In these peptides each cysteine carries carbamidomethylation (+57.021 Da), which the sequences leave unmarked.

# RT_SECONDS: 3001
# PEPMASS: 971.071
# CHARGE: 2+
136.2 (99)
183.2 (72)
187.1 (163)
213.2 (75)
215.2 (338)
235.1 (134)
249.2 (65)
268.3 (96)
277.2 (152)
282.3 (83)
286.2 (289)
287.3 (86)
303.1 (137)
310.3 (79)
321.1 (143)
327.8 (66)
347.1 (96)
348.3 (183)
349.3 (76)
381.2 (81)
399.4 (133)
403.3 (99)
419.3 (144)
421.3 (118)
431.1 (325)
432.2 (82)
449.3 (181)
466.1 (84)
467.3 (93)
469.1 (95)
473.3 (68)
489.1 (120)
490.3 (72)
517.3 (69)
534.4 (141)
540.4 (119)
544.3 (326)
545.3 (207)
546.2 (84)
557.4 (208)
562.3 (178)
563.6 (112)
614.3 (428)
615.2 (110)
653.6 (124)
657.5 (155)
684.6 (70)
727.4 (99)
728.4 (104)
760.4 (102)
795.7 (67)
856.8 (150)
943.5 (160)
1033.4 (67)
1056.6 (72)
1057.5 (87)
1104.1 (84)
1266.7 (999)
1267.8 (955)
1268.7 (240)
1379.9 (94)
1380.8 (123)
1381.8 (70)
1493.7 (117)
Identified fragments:
347.1: y3+ +AEK
557.4: y5+ +PL
614.3: y6+ +G
727.4: y7+ +I
943.5: y9+ +SE
1056.6: y10+ +L
1266.7: y12+ +PI
1379.9: y13+ +L
215.2: b2+ +TL
286.2: b3+ +A
449.3: b4+ +Y
562.3: b5+ +L
540.4: y5-NH3+
268.3: b3-H2O+
431.1: b4-H2O+
544.3: b5-H2O+
657.5: b6-H2O+
187.1: a2+
421.3: a4+
534.4: a5+
136.2: imm(Y)
432.2: b4-H2O+ M+1
615.2: y6+ M+1
1267.8: y12+ M+1
Leading candidate: TLAYLLPILSEIGPLAEK [0.99]
Elemental formula: C92H153N19O26; Matched intensity: 58%; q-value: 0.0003; Order taken from the database: T1-L2, P7-I8, S10-E11, P14-L15, A16-K18

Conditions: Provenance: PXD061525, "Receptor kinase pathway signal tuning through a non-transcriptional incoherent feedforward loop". In terms of species, the sample is from Arabidopsis thaliana. Sample details: treatment: CLE45 peptide; material: seedlings; dose: 20 nM; time: 2 h treatment; extract: anti-GFP immunoprecipitate, MAKR5 gel band 60-100 kDa. Protein digestion was performed with trypsin. The measurements were made on Orbitrap Fusion. MS2 resolution: low (0.5 m/z tolerance).